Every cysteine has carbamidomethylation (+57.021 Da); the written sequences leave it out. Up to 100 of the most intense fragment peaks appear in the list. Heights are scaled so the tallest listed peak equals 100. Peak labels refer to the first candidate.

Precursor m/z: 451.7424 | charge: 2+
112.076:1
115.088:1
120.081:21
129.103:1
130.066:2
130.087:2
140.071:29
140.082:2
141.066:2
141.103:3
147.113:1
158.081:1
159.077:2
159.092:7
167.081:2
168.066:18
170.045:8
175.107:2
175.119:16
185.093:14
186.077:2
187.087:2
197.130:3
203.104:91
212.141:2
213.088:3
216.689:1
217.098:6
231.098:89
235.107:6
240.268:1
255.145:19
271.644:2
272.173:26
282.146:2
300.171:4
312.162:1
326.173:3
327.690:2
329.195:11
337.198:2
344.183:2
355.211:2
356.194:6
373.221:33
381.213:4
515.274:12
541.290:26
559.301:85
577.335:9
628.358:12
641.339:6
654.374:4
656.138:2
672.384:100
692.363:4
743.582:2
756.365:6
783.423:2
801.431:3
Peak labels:
  159.092 imm. W
  175.119 y1+
  203.104 a2+
  213.088 b2-H2O+
  231.098 b2+
  255.145 y2-NH3+
  271.644 y4-NH3++
  272.173 y2+
  300.171 IW internal
  326.173 b3-H2O+
  327.690 y5-H2O++
  344.183 b3+
  355.211 y3-H2O+
  356.194 y3-NH3+
  373.221 y3+
  541.290 y4-H2O+
  559.301 y4+
  654.374 y5-H2O+
  672.384 y5+
  783.423 y6-H2O+
  801.431 y6+
What it could be:
1. TEIWTPR	very strong, 99%
Modifications: none
Molecular formula: C41H63N11O12
Mass error: +5.0 ppm
Intensity explained: 72%
Cleavages seen: 6 of 6
Organism: Homo sapiens
Precursor neutral mass: 901.470 Da
Order not shown by the fragments: none

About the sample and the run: In terms of species, the sample is from Homo sapiens. Precursor fragmentation: HCD.